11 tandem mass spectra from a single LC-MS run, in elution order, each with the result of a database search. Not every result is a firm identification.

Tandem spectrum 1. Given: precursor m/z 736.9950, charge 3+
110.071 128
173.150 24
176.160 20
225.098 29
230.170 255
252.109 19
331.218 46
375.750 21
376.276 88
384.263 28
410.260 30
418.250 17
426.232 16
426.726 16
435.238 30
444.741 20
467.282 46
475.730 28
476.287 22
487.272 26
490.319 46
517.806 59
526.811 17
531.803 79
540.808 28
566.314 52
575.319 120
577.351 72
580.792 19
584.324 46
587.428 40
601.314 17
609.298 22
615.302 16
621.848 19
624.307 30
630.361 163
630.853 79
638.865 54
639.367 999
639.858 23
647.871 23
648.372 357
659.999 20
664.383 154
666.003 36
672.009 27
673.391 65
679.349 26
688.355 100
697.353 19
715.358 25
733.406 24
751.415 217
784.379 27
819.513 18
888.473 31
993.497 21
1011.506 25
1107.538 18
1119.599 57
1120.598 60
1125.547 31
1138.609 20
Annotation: 376.276 (y_1) | 490.319 (y_2) | 577.351 (y_3) | 664.383 (y_4) | 751.415 (y_5) | 888.473 (y_6) | 444.741 (y_6(2+)) | 331.218 (b_1) | 418.250 (b_2) | 733.406 (y_5-H2O) | 487.272 (b_3-H3PO4) | 601.314 (b_4-H3PO4) | 715.358 (b_5-H3PO4) | 110.071 (immonium H) | 230.170 (whole tag)
Candidate: [+229.1629]-TSS[+79.9663]NNS[+79.9663]LNNHSSSNK[+229.1629]
Confidence: 0.95

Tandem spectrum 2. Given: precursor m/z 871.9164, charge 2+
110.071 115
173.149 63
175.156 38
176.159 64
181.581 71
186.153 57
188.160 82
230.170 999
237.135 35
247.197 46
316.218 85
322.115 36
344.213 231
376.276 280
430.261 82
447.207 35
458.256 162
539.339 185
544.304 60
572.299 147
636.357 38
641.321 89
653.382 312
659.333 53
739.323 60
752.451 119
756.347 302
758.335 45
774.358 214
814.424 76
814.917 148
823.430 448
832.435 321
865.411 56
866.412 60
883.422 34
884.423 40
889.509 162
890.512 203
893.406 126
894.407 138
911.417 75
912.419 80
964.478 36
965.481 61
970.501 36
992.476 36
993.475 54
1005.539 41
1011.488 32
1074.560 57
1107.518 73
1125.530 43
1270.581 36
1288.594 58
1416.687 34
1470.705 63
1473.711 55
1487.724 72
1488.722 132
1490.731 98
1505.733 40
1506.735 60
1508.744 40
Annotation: 376.276 (y_1) | 539.339 (y_2) | 653.382 (y_3) | 752.451 (y_4) | 889.509 (y_5) | 344.213 (b_1) | 458.256 (b_2) | 572.299 (b_3) | 636.357 (y_3-NH3) | 641.321 (b_4-H3PO4) | 756.347 (b_5-H3PO4) | 893.406 (b_6-H3PO4) | 447.207 (b_6-H3PO4(2+)) | 992.476 (b_7-H3PO4) | 316.218 (a_1) | 430.261 (a_2) | 544.304 (a_3) | 110.071 (immonium H) | 230.170 (whole tag) | 894.407 (b_6-H3PO4 13C)
Candidate: [+229.1629]-NNNS[+79.9663]DHVNYK[+229.1629]
Confidence: 0.99

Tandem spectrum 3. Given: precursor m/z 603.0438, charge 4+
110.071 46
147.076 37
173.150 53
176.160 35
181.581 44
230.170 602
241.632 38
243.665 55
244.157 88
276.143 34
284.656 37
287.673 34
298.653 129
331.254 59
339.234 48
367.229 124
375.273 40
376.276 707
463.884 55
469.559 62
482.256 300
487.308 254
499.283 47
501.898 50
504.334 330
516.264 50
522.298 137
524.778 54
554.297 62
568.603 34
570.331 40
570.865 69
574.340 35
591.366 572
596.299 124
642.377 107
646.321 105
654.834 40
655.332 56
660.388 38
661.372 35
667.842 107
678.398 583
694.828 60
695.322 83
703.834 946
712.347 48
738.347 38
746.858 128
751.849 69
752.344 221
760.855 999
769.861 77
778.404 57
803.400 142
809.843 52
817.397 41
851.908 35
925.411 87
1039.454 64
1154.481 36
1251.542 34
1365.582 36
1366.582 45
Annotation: 376.276 (y_1) | 504.334 (y_2) | 591.366 (y_3) | 678.398 (y_4) | 367.229 (b_1) | 482.256 (b_2) | 241.632 (b_2(2+)) | 596.299 (b_3) | 298.653 (b_3(2+)) | 809.843 (b_11(2+)) | 487.308 (y_2-NH3) | 244.157 (y_2-NH3(2+)) | 574.340 (y_3-NH3) | 287.673 (y_3-NH3(2+)) | 660.388 (y_4-H2O) | 661.372 (y_4-NH3) | 778.404 (b_5-H3PO4) | 524.778 (b_7-H3PO4(2+)) | 646.321 (b_9-H3PO4(2+)) | 703.834 (b_10-H3PO4(2+)) | 760.855 (b_11-H3PO4(2+)) | 817.397 (b_12-H3PO4(2+)) | 339.234 (a_1) | 110.071 (immonium H) | 230.170 (whole tag)
Candidate: [+229.1629]-HDNLS[+79.9663]NRENDNISSQK[+229.1629]
Confidence: 0.99

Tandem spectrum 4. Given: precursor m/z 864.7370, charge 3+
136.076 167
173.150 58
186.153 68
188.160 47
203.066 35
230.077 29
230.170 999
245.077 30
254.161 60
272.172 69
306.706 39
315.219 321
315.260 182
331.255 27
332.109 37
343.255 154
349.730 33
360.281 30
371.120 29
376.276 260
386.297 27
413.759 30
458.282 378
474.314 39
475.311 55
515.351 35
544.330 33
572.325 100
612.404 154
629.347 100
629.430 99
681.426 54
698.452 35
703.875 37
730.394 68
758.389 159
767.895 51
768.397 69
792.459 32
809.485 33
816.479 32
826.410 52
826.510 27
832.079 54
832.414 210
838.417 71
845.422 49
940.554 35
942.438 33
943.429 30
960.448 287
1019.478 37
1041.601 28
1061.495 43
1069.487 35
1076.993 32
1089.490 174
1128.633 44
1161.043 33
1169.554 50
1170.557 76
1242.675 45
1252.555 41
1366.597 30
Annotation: 376.276 (y_1) | 629.430 (y_3) | 315.219 (y_3(2+)) | 343.255 (b_1) | 458.282 (b_2) | 572.325 (b_3) | 629.347 (b_4) | 758.389 (b_5) | 845.422 (b_6) | 960.448 (b_7) | 1089.490 (b_8) | 1252.555 (b_9) | 1366.597 (b_10) | 515.351 (y_2-NH3) | 612.404 (y_3-NH3) | 306.706 (y_3-NH3(2+)) | 698.452 (y_4-H3PO4) | 349.730 (y_4-H3PO4(2+)) | 826.510 (y_5-H3PO4) | 413.759 (y_5-H3PO4(2+)) | 940.554 (y_6-H3PO4) | 1041.601 (y_7-H3PO4) | 1128.633 (y_8-H3PO4) | 1242.675 (y_9-H3PO4) | 767.895 (y_11-H3PO4(2+)) | 942.438 (b_7-H2O) | 943.429 (b_7-NH3) | 315.260 (a_1) | 544.330 (a_3) | 730.394 (a_5) | 1061.495 (a_8) | 832.079 (precursor-H3PO4(3+)) | 203.066 (int(SD)) | 230.077 (int(DN)) | 245.077 (int(DE)) | 254.161 (int(PR)) | 332.109 (int(ESD)) | 136.076 (immonium Y) | 230.170 (whole tag) | 768.397 (y_11-H3PO4(2+) 13C)
Candidate: [+229.1629]-IDNGESDEYNSTNQS[+79.9663]PRK[+229.1629]
Confidence: 0.99

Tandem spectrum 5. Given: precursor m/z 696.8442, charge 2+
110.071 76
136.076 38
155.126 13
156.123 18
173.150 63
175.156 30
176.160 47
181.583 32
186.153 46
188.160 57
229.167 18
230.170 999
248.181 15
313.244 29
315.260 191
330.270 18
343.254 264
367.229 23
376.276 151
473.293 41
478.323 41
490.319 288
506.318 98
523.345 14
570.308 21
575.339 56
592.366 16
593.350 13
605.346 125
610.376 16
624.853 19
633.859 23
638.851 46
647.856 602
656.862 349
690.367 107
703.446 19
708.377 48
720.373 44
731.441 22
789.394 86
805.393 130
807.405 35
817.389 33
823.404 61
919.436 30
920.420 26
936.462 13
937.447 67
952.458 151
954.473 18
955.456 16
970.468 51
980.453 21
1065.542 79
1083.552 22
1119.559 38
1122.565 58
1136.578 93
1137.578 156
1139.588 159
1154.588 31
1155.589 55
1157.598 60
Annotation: 376.276 (y_1) | 490.319 (y_2) | 605.346 (y_3) | 720.373 (y_4) | 343.254 (b_1) | 506.318 (b_2) | 473.293 (y_2-NH3) | 789.394 (y_5-H3PO4) | 952.458 (y_6-H3PO4) | 575.339 (b_3-H3PO4) | 690.367 (b_4-H3PO4) | 805.393 (b_5-H3PO4) | 919.436 (b_6-H3PO4) | 315.260 (a_1) | 478.323 (a_2) | 647.856 (precursor-H3PO4(2+)) | 136.076 (immonium Y) | 230.170 (whole tag)
Candidate: [+229.1629]-LYS[+79.9663]DDNK[+229.1629]
Confidence: 0.99

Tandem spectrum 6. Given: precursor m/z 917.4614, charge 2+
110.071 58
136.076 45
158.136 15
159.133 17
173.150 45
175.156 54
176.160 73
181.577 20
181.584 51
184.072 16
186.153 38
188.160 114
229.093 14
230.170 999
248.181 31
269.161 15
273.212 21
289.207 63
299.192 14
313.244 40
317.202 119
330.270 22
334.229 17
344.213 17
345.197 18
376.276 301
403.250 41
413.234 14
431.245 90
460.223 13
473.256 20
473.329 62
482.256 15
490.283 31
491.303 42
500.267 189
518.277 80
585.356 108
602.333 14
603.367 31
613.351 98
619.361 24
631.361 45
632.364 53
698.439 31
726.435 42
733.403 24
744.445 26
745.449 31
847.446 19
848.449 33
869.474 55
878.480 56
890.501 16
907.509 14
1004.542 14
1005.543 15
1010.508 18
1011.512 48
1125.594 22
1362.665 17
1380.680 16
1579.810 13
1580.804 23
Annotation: 376.276 (y_1) | 491.303 (y_2) | 619.361 (y_3) | 733.403 (y_4) | 847.446 (y_5) | 317.202 (b_1) | 431.245 (b_2) | 518.277 (b_3) | 631.361 (b_4) | 744.445 (b_5) | 602.333 (y_3-NH3) | 413.234 (b_2-H2O) | 500.267 (b_3-H2O) | 613.351 (b_4-H2O) | 726.435 (b_5-H2O) | 289.207 (a_1) | 403.250 (a_2) | 490.283 (a_3) | 603.367 (a_4) | 136.076 (immonium Y) | 230.170 (whole tag)
Candidate: [+229.1629]-SNSIIY[+79.9663]NNQDK[+229.1629]
Confidence: 0.95

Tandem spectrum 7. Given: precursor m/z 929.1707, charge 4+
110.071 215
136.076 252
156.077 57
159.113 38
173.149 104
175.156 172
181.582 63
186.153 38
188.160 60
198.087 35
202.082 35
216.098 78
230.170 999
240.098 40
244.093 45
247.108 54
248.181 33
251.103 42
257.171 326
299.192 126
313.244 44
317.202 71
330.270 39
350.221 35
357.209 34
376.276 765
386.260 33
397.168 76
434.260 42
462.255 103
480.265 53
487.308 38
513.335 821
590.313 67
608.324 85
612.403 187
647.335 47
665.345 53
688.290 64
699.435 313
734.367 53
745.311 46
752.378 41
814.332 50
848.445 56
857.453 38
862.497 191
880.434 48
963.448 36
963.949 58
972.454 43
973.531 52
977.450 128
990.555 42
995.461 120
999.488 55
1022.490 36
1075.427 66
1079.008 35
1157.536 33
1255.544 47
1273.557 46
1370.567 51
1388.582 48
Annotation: 376.276 (y_1) | 513.335 (y_2) | 257.171 (y_2(2+)) | 612.403 (y_3) | 699.435 (y_4) | 350.221 (y_4(2+)) | 862.497 (y_5) | 990.555 (y_6) | 397.168 (b_1) | 688.290 (b_3) | 745.311 (b_4) | 1075.427 (b_7) | 973.531 (y_6-NH3) | 462.255 (b_2-H3PO4) | 590.313 (b_3-H3PO4) | 647.335 (b_4-H3PO4) | 734.367 (b_5-H3PO4) | 814.332 (b_5-H2O) | 977.450 (b_7-H3PO4) | 1255.544 (b_9-H3PO4) | 1370.567 (b_10-H3PO4) | 972.454 (b_13-H3PO4(2+)) | 1079.008 (b_15-H3PO4(2+)) | 198.087 (int(SQ-H2O)) | 216.098 (int(SQ)) | 244.093 (int(QD)) | 251.103 (int(YS)) | 487.308 (int(K[+229.1629]E)) | 110.071 (immonium H) | 136.076 (immonium Y) | 230.170 (whole tag)
Candidate: [+229.1629]-S[+79.9663]YQGSQDYDDK[+229.1629]ESVNS[+79.9663]SSQQYSVHK[+229.1629]
Confidence: 0.20
Could also be: [+229.1629]-S[+79.9663]YQGSQDYDDK[+229.1629]ESVNSS[+79.9663]SQQYSVHK[+229.1629] - 0.20; [+229.1629]-S[+79.9663]YQGSQDYDDK[+229.1629]ESVNSSS[+79.9663]QQYSVHK[+229.1629] - 0.15; [+229.1629]-SYQGSQDYDDK[+229.1629]ES[+79.9663]VNS[+79.9663]SSQQYSVHK[+229.1629] - 0.10; something else - 0.35
Same sequence; the site is what is uncertain.

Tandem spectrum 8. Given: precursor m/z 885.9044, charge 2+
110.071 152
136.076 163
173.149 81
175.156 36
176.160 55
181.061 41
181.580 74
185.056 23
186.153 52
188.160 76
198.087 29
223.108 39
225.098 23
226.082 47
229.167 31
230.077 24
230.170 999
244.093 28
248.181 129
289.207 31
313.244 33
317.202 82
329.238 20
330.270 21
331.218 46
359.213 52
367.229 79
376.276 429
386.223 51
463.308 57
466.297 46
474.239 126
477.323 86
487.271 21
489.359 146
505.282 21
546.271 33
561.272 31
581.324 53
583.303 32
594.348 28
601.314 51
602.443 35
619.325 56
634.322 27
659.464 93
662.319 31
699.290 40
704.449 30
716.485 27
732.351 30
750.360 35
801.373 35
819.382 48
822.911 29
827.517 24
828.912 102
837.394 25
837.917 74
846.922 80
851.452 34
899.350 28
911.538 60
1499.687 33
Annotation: 376.276 (y_1) | 463.308 (y_2) | 594.348 (y_3) | 359.213 (b_1) | 474.239 (b_2) | 561.272 (b_3) | 662.319 (b_4) | 331.218 (a_1) | 634.322 (a_4) | 230.170 (whole tag)
Candidate: [+229.1629]-EDSTS[+79.9663]SFNMSK[+229.1629]
Confidence: 0.60
Could also be: [+229.1629]-EDSTSS[+79.9663]FNMSK[+229.1629] - 0.35
Same sequence; the site is what is uncertain.

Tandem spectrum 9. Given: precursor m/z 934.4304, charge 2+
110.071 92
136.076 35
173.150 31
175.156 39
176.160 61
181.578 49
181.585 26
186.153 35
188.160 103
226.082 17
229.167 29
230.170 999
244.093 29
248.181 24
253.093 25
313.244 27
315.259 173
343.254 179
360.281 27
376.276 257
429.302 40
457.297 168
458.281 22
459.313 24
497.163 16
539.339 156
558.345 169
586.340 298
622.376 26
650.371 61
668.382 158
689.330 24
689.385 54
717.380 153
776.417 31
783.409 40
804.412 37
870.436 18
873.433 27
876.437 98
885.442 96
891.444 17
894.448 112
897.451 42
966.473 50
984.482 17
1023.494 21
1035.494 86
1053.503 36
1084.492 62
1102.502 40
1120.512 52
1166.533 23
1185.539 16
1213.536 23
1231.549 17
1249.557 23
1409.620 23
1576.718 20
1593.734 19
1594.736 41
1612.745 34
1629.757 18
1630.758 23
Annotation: 376.276 (y_1) | 539.339 (y_2) | 668.382 (y_3) | 783.409 (y_4) | 897.451 (y_5) | 343.254 (b_1) | 457.297 (b_2) | 586.340 (b_3) | 717.380 (b_4) | 804.412 (b_5) | 650.371 (y_3-H2O) | 966.473 (y_6-H3PO4) | 1053.503 (y_7-H3PO4) | 873.433 (b_6-H3PO4) | 1102.502 (b_8-H3PO4) | 1231.549 (b_9-H3PO4) | 315.259 (a_1) | 429.302 (a_2) | 558.345 (a_3) | 689.385 (a_4) | 776.417 (a_5) | 885.442 (precursor-H3PO4(2+)) | 226.082 (int(NE-H2O)) | 244.093 (int(NE)) | 136.076 (immonium Y) | 230.170 (whole tag)
Candidate: [+229.1629]-LNEMSS[+79.9663]NDEYK[+229.1629]
Confidence: 0.90
Could also be: [+229.1629]-LNEMS[+79.9663]SNDEYK[+229.1629] - 0.05
Same sequence; the site is what is uncertain.

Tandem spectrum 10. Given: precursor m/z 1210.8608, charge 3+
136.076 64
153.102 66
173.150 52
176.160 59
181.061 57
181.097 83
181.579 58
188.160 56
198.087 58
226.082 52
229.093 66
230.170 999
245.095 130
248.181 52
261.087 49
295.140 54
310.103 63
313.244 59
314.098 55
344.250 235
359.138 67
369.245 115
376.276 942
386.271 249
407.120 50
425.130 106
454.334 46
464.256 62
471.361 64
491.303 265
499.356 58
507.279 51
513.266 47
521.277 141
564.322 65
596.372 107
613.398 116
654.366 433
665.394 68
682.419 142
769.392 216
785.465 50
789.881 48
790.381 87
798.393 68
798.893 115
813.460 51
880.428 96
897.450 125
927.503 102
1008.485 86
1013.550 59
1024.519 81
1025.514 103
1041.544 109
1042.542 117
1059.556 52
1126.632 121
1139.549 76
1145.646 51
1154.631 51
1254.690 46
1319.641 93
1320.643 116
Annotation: 376.276 (y_1) | 491.303 (y_2) | 654.366 (y_3) | 769.392 (y_4) | 897.450 (y_5) | 1025.514 (y_6) | 1139.549 (y_7) | 386.271 (b_1) | 499.356 (b_2) | 613.398 (b_3) | 880.428 (y_5-NH3) | 1008.485 (y_6-NH3) | 1319.641 (y_9-CH4SO) | 596.372 (b_3-NH3) | 682.419 (b_4-H3PO4) | 813.460 (b_5-H3PO4) | 927.503 (b_6-H3PO4) | 464.256 (b_6-H3PO4(2+)) | 1041.544 (b_7-H3PO4) | 521.277 (b_7-H3PO4(2+)) | 1154.631 (b_8-H3PO4) | 471.361 (a_2) | 229.093 (int(NN)) | 245.095 (int(PM[+15.9949])) | 359.138 (int(PM[+15.9949]N)) | 136.076 (immonium Y) | 230.170 (whole tag) | 1042.542 (b_7-H3PO4 13C) | 1320.643 (y_9-CH4SO 13C)
Candidate: [+229.1629]-RINS[+79.9663]MNNLQS[+79.9663]EDLNNDPM[+15.9949]NQQDYDK[+229.1629]
Confidence: 0.99

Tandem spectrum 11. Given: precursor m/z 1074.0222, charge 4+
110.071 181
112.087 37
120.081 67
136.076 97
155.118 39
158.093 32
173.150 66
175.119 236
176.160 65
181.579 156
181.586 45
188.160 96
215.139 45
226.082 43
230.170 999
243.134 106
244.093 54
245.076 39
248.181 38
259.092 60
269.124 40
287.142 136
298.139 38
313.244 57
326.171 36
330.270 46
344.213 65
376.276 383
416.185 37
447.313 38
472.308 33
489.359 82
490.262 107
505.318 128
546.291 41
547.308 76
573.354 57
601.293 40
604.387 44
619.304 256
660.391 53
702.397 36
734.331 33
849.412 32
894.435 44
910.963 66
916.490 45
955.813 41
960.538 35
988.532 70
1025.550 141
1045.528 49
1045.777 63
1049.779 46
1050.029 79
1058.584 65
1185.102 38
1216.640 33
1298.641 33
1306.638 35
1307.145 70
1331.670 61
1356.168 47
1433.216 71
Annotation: 175.119 (y_1) | 490.262 (y_4) | 619.304 (y_5) | 734.331 (y_6) | 910.963 (y_13(2+)) | 287.142 (b_2) | 416.185 (b_3) | 988.532 (b_6) | 1216.640 (b_8) | 1331.670 (b_9) | 158.093 (y_1-NH3) | 601.293 (y_5-H2O) | 1045.528 (b_16-H3PO4(2+)) | 960.538 (a_6) | 573.354 (int(TNK[+229.1629])) | 702.397 (int(ETNK[+229.1629])) | 112.087 (immonium R-NH3) | 120.081 (immonium F) | 136.076 (immonium Y) | 230.170 (whole tag)
Candidate: [+42.0106]-MLETNK[+229.1629]VEDAT[+79.9663]VNEYVERPEEFNK[+229.1629]LDESVER
Confidence: 0.45
Could also be: [+42.0106]-MLETNK[+229.1629]VEDATVNEY[+79.9663]VERPEEFNK[+229.1629]LDESVER - 0.45
Same sequence; the site is what is uncertain.

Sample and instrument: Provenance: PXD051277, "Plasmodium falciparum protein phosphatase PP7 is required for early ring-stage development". Sample source (organism): Plasmodium falciparum 3D7. The study examines the role of the calcium-dependent phosphatase PP7 in asexual blood-stage Plasmodium falciparum using a rapamycin-inducible DiCre gene disruption line. Schizonts from vehicle (DMSO) and rapamycin-treated PP7-HA:loxP parasites (five replicates each) were pooled into one TMT10plex set for phosphoproteomics, so each run mixes both conditions. Conditions of this sample: strain: 3D7 DiCre PP7-HA:loxP; material: schizonts (saponin-lysed parasite pellet); medium: RPMI 1640 with Albumax II in human erythrocytes; extract: SMOAC phosphopeptide enrichment, basic reversed-phase fractionation; tmt channels: vehicle (DMSO) vs rapamycin-induced PP7 disruption, 5 each; fraction: fraction 4. Digested with trypsin. Peptides were fragmented with HCD and the spectra were recorded on Orbitrap Eclipse.